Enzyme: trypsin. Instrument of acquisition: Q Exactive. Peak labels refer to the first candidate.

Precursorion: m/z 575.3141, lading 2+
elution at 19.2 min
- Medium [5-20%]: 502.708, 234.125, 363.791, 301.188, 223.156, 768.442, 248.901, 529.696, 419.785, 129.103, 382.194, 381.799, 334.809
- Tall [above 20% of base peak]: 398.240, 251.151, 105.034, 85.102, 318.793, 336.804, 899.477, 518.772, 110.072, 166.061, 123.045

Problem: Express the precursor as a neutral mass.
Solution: 1148.614 Da, where the mass equals 2 times (m/z − 1.00728).

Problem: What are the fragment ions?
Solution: y(3) +PGK = 301.188, y(4) +P = 398.240, y(7) +NKQ = 768.442, y(8) +M = 899.477, y(9)++ +H = 518.772, b(2) +LH = 251.151, b(3) +M = 382.194, y(1)-H2O = 129.103, a(2) = 223.156, Imm-H = 110.072

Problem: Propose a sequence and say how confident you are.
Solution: LHMNKQPPGK
P(correct): 99%

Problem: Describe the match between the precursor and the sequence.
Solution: A theoretical m/z of 575.3135 puts the error at +1.0 ppm.

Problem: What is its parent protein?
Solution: 40S ribosomal protein S30 (Tc00.1047053507019.83, Q4DA48, Trypanosoma cruzi), residues 55 to 64.

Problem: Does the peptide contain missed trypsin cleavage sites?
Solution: Yes, 1; the enzyme did not cut after K5.

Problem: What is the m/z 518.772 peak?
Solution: You are looking at y(9)++ at m/z 518.772, which corresponds to the last 9 residues (HMNKQPPGK), charge 2+.